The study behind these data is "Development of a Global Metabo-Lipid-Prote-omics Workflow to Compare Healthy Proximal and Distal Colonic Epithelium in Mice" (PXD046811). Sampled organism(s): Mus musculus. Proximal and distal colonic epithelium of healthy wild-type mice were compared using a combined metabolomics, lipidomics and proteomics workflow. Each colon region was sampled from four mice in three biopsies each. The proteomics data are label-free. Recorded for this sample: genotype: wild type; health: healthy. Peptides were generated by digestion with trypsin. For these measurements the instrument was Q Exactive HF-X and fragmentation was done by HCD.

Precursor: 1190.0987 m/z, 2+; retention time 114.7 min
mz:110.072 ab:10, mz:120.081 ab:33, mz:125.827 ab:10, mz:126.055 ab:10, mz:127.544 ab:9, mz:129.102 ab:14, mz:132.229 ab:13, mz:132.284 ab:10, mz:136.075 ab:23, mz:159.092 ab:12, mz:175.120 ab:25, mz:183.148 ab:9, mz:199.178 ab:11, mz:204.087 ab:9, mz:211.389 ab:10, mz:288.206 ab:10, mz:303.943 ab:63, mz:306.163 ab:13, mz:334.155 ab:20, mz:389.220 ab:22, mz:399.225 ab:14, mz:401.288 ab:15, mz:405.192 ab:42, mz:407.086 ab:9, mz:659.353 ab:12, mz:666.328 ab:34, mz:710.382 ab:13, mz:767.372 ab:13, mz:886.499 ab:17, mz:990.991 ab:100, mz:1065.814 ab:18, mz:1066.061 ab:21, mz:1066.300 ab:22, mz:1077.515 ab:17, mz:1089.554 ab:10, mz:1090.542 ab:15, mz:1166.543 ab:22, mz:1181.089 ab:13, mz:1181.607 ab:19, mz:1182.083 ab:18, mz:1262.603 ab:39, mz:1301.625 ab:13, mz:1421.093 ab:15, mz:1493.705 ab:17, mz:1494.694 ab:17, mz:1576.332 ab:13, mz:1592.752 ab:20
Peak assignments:
mz,ion
990.991,y16^2+
175.120,y1
136.075,imm. Y
1166.543,y9
389.220,internal PYK
1592.752,y13
1493.705,y12
886.499,b8
401.288,y3
399.225,b4
1181.089,precursor-18^2+
199.178,a2
288.206,y2
Assignment: IIGDPYKVQQAC(cam)EMVMDILR
How sure: very likely
Other candidates: -
Modified residues: carbamidomethylation on C12
Calculated mass: 2378.1796 Da
Mass error: +1.3 ppm
Share of listed intensity explained: 34%
Protein match: Far upstream element-binding protein 2 (Khsrp, Q3U0V1)
Protein positions: 286-305